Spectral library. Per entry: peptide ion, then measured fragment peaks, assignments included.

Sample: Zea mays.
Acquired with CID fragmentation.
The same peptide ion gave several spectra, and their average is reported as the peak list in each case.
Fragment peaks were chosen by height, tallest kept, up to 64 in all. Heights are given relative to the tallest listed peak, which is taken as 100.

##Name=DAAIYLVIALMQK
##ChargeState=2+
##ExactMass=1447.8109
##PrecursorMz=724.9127
"Product m/z","rel_int","label"
"258.104","47.6","b3"
"371.188","56.0","b4"
"406.210","36.7","y3"
"506.255","11.2","a5"
"511.359","13.2",""
"519.291","30.4","y4"
"534.247","52.5","b5"
"590.322","54.6","y5"
"619.355","20.5",""
"647.330","34.4","b6"
"703.407","89.6","y6"
"746.399","41.3","b7"
"802.477","100.0","y7"
"805.462","15.7",""
"915.559","86.6","y8"
"918.566","18.8",""
"930.521","8.6","b9"
"1078.621","97.8","y9"
"1191.693","31.8","y10"
//
Estimated confidence: 99%

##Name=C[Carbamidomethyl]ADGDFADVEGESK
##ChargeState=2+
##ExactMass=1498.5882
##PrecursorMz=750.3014
"Product m/z","rel_int","label"
"232.072","7.0","b2"
"234.140","7.8","y2"
"271.105","5.9",""
"339.125","20.2",""
"347.100","12.4","b3"
"357.132","23.0",""
"375.149","13.2",""
"380.147","5.6",""
"399.161","9.8",""
"420.203","9.3","y4"
"426.148","8.8",""
"426.695","11.6",""
"444.165","31.0",""
"501.130","11.5","b5-H2O"
"502.115","11.3",""
"518.729","17.5",""
"519.144","18.3","b5"
"519.231","33.6",""
"549.237","19.3","y5"
"553.245","5.6",""
"562.750","22.1",""
"589.261","5.4",""
"596.769","9.4",""
"619.268","5.9",""
"640.299","9.1",""
"641.302","11.3",""
"647.258","7.6",""
"648.318","12.4","y6"
"650.275","13.5",""
"666.202","8.1","b6"
"669.302","7.4",""
"674.236","6.9",""
"693.292","14.4",""
"713.275","6.1",""
"727.288","5.3",""
"731.804","7.5",""
"732.313","10.0",""
"740.388","8.7",""
"740.816","17.9",""
"741.293","15.8","precursor-H2O++"
"741.783","14.5","precursor-NH3++"
"752.343","17.6",""
"763.337","24.8","y7"
"834.372","29.9","y8"
"852.273","9.6","b8"
"852.369","36.0",""
"853.372","36.7",""
"939.398","9.5",""
"940.407","17.2",""
"952.346","6.0",""
"981.445","15.7","y9"
"982.434","13.6","y9 iso1"
"1036.453","66.6",""
"1037.457","100.0",""
"1096.480","8.3","y10"
"1123.479","13.0",""
"1124.488","21.7",""
"1153.491","8.9","y11"
"1155.486","9.6",""
"1186.502","5.2",""
"1210.500","5.7",""
"1211.520","18.2",""
"1268.505","22.0","y12"
"1340.552","9.8",""
//
Estimated confidence: 99%

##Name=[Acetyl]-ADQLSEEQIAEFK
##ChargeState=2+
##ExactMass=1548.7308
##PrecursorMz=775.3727
"Product m/z","rel_int","label"
"229.078","12.9","b2"
"244.088","17.4","internal DQ"
"246.103","10.2",""
"294.176","10.9","y2"
"312.150","7.1",""
"357.135","44.9","b3"
"405.205","9.8","y3-H2O"
"423.217","13.0","y3"
"424.215","10.0",""
"442.221","9.6","a4"
"470.216","33.9","b4"
"494.252","27.9","y4"
"539.240","9.2","b5-H2O"
"540.235","7.0",""
"557.248","13.3","b5"
"587.256","6.4",""
"607.335","13.4","y5"
"651.253","4.4",""
"652.323","10.2","y11-H2O++"
"668.277","11.9","b6-H2O"
"686.290","6.6","b6"
"735.393","21.0","y6"
"757.852","6.6",""
"766.358","9.3","precursor-H2O++"
"787.334","4.7","a7"
"815.329","9.4","b7"
"847.424","3.8",""
"864.436","31.5","y7"
"993.474","28.2","y8"
"1056.472","8.4","b9"
"1062.494","10.9","y9-H2O"
"1080.506","100.0","y9"
"1193.587","20.9","y10"
//
Estimated confidence: 99%

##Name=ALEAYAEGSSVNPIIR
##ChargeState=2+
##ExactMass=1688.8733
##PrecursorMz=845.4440
"Product m/z","rel_int","label"
"271.136","14.0",""
"288.204","13.6","y2"
"314.163","35.9","b3"
"361.181","11.8",""
"385.200","35.0","b4"
"460.240","14.0",""
"498.331","54.9","y4"
"503.250","13.0",""
"515.250","10.1",""
"516.269","11.3",""
"517.271","11.6",""
"518.198","10.6",""
"520.272","20.2","a5"
"546.199","13.9",""
"548.263","28.9","b5"
"562.277","16.4",""
"574.274","12.7",""
"601.282","14.1","b6-H2O"
"612.373","43.4","y5"
"619.298","57.0","b6"
"620.328","11.6",""
"632.291","11.8",""
"653.838","11.8",""
"691.240","9.7",""
"692.232","11.3",""
"695.313","9.8",""
"706.354","11.2",""
"711.447","20.5","y6"
"712.441","10.0","y6 iso1"
"720.350","10.0","a7"
"723.312","15.9",""
"726.844","12.6",""
"748.340","51.7","b7"
"749.357","16.8",""
"773.378","14.5",""
"787.350","13.0","b8-H2O"
"796.394","10.6",""
"798.469","50.4","y7"
"805.365","20.1","b8"
"828.430","13.2",""
"829.366","9.7",""
"833.394","13.5",""
"836.429","17.5","precursor-H2O++"
"837.826","9.6",""
"874.386","10.4","b9-H2O"
"885.500","34.1","y8"
"890.391","19.3",""
"892.386","19.0","b9"
"893.406","12.7",""
"908.406","21.0",""
"910.412","11.9",""
"934.411","10.5",""
"935.410","13.7",""
"936.412","23.2",""
"942.522","100.0","y9"
"961.405","11.4","b10-H2O"
"962.472","9.9",""
"1024.436","13.8",""
"1063.462","10.3",""
"1071.566","60.0","y10"
"1142.603","60.0","y11"
"1177.557","14.1",""
"1268.494","37.2",""
"1306.674","18.2",""
//
Estimated confidence: 99%

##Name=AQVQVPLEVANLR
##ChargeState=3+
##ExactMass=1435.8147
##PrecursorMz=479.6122
"Product m/z","rel_int","label"
"408.215","13.9",""
"410.199","11.1","b4-NH3"
"427.219","25.4","b4"
"447.752","21.1","y8-NH3++"
"473.275","77.8","y4"
"487.318","10.1",""
"488.244","18.8",""
"498.299","11.9","a5"
"505.267","55.4",""
"526.291","55.8","b5"
"535.285","13.6",""
"563.184","7.5",""
"572.343","83.5","y5"
"573.280","11.9",""
"574.289","16.8",""
"574.352","7.1",""
"603.264","13.5",""
"611.418","16.3",""
"618.349","25.5",""
"623.343","21.6","b6"
"625.333","18.2",""
"628.336","13.4",""
"630.357","14.0",""
"644.413","7.6",""
"649.389","7.8",""
"682.451","78.7",""
"683.370","7.3",""
"698.342","14.3",""
"701.385","100.0","y6"
"703.402","13.6",""
"722.391","8.8",""
"732.394","86.5",""
"746.405","10.0",""
"747.423","6.9",""
"758.455","7.6",""
"760.492","19.0",""
"793.472","27.4",""
"806.528","7.8",""
"809.364","7.4",""
"814.469","43.3","y7"
"845.474","44.9",""
"847.478","9.9",""
"866.479","4.6",""
"901.489","10.1",""
"911.518","45.1","y8"
//
Estimated confidence: 99%